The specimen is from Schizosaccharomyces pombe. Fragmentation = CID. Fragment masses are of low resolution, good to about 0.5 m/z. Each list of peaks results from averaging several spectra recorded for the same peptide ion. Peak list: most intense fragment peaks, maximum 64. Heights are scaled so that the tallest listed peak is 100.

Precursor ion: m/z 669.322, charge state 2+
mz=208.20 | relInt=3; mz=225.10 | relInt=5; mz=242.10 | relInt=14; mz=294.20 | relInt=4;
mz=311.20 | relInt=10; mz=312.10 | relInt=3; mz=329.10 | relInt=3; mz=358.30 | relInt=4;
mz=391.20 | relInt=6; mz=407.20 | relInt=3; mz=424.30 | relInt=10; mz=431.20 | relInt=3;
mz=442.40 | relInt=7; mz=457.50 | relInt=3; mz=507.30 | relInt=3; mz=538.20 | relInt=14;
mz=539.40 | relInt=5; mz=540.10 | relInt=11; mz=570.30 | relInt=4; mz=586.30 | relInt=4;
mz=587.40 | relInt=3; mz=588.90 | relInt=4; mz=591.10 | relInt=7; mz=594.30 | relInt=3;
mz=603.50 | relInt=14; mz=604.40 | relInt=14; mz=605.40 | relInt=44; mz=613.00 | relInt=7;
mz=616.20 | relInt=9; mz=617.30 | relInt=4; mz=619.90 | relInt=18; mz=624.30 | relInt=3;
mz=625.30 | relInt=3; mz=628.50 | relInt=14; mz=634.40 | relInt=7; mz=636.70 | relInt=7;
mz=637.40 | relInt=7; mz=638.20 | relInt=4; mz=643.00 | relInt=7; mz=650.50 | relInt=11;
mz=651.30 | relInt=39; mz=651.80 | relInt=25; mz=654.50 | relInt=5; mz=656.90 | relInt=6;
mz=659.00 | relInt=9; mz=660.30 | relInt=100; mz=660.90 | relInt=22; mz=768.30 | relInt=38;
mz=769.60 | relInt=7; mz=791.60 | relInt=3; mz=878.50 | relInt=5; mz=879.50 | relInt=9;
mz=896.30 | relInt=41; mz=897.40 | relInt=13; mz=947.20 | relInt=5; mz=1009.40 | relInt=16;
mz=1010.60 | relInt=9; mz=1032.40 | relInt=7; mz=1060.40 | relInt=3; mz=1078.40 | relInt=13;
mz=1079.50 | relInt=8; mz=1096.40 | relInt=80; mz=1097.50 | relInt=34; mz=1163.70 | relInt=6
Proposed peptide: IQSIQTEM(+15.99)SER [0.99]
Formula: C53H92N16O22S
Share of listed intensity explained: 50%
Cleavages seen: 6 of 10
Source protein: 18S rRNA (guanine-N(7))-methyltransferase bud23 (bud23, Q10162)
Residues: 28-38
Species: Schizosaccharomyces pombe
Explained peaks: y3 391.20, y4 538.20, y6 768.30, y7 896.30, y8 1009.40, y9 1096.40, b2 242.10, b3 329.10, b5 570.30, y9-H2O 1078.40, b2-NH3 225.10, b3-H2O 311.20, b4-H2O 424.30, p-H2O++ 660.30, y7 isotope 897.40, y8 isotope 1010.60, y9 isotope 1097.50